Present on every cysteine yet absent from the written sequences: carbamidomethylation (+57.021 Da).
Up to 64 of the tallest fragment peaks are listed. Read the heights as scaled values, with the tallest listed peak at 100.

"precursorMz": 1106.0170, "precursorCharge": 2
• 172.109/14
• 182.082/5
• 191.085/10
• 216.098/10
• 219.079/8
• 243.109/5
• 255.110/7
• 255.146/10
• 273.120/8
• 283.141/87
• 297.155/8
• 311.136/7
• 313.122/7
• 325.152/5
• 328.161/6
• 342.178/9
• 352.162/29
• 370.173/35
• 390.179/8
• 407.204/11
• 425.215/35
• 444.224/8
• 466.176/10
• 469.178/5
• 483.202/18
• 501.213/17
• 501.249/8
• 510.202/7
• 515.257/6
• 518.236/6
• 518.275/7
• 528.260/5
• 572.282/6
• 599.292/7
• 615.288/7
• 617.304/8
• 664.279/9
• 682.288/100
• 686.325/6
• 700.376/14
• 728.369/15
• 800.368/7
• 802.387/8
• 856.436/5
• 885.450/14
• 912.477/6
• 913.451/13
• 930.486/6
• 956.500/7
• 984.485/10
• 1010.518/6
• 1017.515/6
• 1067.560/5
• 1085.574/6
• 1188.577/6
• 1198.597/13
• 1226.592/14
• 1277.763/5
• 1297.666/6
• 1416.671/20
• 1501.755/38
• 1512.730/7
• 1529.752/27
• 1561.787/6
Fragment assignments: 182.08 y1 | 243.11 int. GGGA | 255.11 int. GQS-H2O | 273.12 int. GQS | 283.14 int. PGQ | 313.12 y2 | 370.17 int. PGQS | 501.21 int. PGQSM | 510.20 y4-H2O | 528.26 b7-H2O | 599.29 b8-H2O | 617.30 b8 | 664.28 y6-H2O | 682.29 y6 | 802.39 b11 | 912.48 b12-H2O | 913.45 b12-NH3 | 930.49 b12 | 1017.52 b13 | 1188.58 b16 | 1416.67 b20 | 1501.76 a21 | 1512.73 b21-NH3 | 1529.75 b21
Assignment: FGVGGGAAGGAKSGGGGGGGIPGQSMY (prob. 0.90)
Elemental formula: C93H143N29O32S
Monoisotopic mass: 2210.0175 Da
Backbone bonds with an ion: 9 of 26
Protein: Sperm-Specific family, class Q (ssq-1, Q21294)
Neutral mass: 2210.019 Da
Order not fixed by the main ion series: F1-A8, G9-A11, P22-S25

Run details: Species of origin: Caenorhabditis elegans. The sample: strain: syp-4::ha(ie29); gfp::cosa-1(meIs8); genotype: HA-tagged SYP-4, GFP-tagged COSA-1; material: meiotic nuclei from germline; time: young adult (48 hours after L1); medium: peptone-enriched nematode growth medium with E. coli OP50; treatment: bait: anti-HA antibody (SYP-4::HA); extract: anti-HA immunoprecipitation, in-gel digestion. Proteins were digested with chymotrypsin.